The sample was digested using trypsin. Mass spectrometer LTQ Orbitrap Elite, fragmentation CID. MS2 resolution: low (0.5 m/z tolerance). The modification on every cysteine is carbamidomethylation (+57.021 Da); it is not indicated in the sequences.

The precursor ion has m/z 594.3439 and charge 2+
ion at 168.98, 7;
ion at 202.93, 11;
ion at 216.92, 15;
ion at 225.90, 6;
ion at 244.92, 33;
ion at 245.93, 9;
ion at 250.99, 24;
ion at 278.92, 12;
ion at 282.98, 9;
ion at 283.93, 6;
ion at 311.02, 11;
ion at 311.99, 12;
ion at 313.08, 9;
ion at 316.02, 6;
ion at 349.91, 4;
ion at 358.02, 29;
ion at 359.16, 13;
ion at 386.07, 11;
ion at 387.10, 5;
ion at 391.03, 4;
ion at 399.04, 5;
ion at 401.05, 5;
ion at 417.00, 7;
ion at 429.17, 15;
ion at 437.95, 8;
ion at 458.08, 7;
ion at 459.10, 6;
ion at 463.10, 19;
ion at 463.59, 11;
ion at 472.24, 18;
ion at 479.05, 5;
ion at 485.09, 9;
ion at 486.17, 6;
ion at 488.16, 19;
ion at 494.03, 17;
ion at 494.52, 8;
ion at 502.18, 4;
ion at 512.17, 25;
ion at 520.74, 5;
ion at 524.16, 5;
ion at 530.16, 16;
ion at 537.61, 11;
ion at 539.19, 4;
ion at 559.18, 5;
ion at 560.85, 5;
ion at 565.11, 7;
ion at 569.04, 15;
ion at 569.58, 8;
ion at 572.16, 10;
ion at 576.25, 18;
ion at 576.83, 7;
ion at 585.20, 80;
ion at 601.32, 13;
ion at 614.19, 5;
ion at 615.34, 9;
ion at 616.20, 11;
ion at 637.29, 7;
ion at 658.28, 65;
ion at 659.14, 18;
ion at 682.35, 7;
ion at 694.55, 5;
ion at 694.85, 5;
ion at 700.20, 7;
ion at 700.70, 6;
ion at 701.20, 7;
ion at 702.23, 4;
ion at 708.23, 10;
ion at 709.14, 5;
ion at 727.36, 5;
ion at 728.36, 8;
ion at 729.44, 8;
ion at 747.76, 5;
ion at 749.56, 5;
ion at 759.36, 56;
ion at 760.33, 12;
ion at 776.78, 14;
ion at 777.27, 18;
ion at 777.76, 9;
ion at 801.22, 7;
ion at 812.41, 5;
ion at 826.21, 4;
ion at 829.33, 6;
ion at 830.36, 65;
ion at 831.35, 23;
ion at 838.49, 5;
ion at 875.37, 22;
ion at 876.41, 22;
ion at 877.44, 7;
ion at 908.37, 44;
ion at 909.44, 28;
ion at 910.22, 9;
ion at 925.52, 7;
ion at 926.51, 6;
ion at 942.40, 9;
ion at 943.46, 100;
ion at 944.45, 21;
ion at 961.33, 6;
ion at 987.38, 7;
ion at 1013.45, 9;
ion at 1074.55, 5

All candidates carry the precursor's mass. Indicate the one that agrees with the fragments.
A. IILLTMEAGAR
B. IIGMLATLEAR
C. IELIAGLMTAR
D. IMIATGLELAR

D
Matches among the b and y ions: 6 for A, 10 for B, 6 for C and 19 for D.

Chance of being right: 99%
Interpreted peaks:
| m/z | ion |
|---|---|
| 244.92 | b2 |
| 358.02 | b3 |
| 359.16 | y3 |
| 429.17 | b4 |
| 472.24 | y9^2 |
| 488.16 | y4 |
| 502.18 | a5 |
| 512.17 | b5-18 |
| 530.16 | b5 |
| 585.20 | prec-18^2 |
| 601.32 | y5 |
| 658.28 | y6 |
| 659.14 | y6 isotope |
| 682.35 | b7-18 |
| 759.36 | y7 |
| 760.33 | y7 isotope |
| 812.41 | y8-18 |
| 829.33 | b8 |
| 830.36 | y8 |
| 831.35 | y8 isotope |
| 925.52 | y9-18 |
| 942.40 | b9 |
| 943.46 | y9 |
| 944.45 | y9 isotope |
| 1013.45 | b10 |
| 1074.55 | y10 |